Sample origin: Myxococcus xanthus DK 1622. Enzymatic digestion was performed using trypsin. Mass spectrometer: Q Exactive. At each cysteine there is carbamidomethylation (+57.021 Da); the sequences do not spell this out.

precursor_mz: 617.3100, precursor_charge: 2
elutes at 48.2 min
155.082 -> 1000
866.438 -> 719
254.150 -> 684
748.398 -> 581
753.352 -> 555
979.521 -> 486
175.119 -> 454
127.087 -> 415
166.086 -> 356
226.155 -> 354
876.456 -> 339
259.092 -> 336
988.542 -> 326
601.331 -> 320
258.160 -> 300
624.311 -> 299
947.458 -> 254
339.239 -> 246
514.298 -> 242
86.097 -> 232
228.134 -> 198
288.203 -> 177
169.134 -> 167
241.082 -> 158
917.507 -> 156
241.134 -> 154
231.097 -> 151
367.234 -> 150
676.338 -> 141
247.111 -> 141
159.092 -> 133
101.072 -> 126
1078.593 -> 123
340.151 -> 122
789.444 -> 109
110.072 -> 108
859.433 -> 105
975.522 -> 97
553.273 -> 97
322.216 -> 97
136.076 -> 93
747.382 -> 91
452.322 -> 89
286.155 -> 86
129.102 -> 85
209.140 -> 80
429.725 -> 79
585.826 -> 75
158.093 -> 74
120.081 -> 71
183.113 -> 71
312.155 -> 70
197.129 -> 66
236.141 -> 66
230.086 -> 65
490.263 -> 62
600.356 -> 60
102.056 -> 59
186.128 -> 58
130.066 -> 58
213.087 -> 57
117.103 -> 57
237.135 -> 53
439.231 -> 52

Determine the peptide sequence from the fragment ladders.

Taking the precursor at m/z 617.3100 with its charge of 2+, we get a neutral mass of 1232.605 Da.

Take water plus a proton (19.018) as the start and read the y series from the C-terminus:
y1 175.119: +156.101 = R
y2 288.203: +113.084 = L/I
y4 514.298: +226.095 = a gap consistent with E + P
y5 601.331: +87.033 = S
y6 748.398: +147.067 = F
y7 876.456: +128.058 = Q
y8 975.522: +99.066 = V
Delta (MH+ - last y): 258.09 = tentatively E + E

The steps fix <gap 258.09>VQFS<gap 226.095>LR, where a mass stands for residues that they leave open. L = Leu or Ile.

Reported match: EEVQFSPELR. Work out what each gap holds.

EE weighs 258.085, for the gap of 258.09.
PE weighs 226.095, for the gap of 226.095.
The whole peptide comes to 1232.604 Da, against 1232.605 measured.

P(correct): 0.99
Fragment matches:
ion	m/z
y1	175.119
y2	288.203
y4	514.298
y5	601.331
y6	748.398
y7	876.456
y8	975.522
b2	259.092
y1-NH3	158.093
y7-NH3	859.433
y7-H2O++	429.725
b2-H2O	241.082
b3-H2O	340.151
a1	102.056
a2	231.097
Imm-L/I	86.097
Imm-Q	101.072
Imm-F	120.081
Further peaks fit a co-eluting peptide: GPVLLEANTYR (2+, m/z 616.84): b2 155.082, b3 254.150, b4 367.234, y3 439.231, y4 553.273, y5 624.311, y6 753.352, y7 866.438, y8 979.521, y9 1078.593